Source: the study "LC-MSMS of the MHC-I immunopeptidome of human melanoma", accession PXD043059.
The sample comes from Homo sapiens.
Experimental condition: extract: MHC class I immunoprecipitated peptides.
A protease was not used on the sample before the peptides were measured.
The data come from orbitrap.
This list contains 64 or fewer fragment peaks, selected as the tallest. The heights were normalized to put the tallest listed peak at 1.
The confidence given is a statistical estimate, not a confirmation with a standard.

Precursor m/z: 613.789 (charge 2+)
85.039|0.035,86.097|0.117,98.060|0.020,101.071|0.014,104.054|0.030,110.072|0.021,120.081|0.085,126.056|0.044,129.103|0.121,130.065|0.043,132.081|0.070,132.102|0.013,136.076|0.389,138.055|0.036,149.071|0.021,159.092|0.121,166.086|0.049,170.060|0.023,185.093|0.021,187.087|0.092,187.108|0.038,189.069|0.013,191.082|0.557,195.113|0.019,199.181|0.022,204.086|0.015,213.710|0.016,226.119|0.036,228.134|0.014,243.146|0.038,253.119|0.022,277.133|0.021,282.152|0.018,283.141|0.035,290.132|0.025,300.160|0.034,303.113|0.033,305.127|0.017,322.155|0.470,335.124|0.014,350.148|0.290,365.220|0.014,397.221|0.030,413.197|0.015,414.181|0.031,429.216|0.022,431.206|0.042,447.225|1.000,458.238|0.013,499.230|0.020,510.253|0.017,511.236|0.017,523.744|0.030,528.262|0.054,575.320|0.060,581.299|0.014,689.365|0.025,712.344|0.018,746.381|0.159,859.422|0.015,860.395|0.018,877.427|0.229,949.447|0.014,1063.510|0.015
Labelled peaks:
y1 +F: 166.086
y2 +S: 253.119
y4 +PP: 447.225
y5 +K: 575.320
y6 +N: 689.365
y7 +G: 746.381
y8 +M: 877.427
y9 +W: 1063.510
b2 +YW: 350.148
y4-H2O: 429.216
y8-H2O: 859.422
y8-NH3: 860.395
y9-NH3^2: 523.744
a2: 322.155
int(PS): 185.093
int(MG): 189.069
int(PP): 195.113
int(NK): 243.146
int(MGN): 303.113
int(GNKP): 397.221
int(MGNK): 431.206
imm. M: 104.054
imm. F: 120.081
imm. Y: 136.076
imm. W: 159.092
Ranking:
1. YWMGNKPPSF - 0.99
Theoretical neutral mass: 1225.5590 Da; Bonds covered: 8 of 9; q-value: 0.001; Protein match: Protein O-mannosyl-transferase TMTC2 (TMTC2, Q8N394); Location: 244-253; Observed mass: 1225.563 Da; Order not fixed by the main ion series: none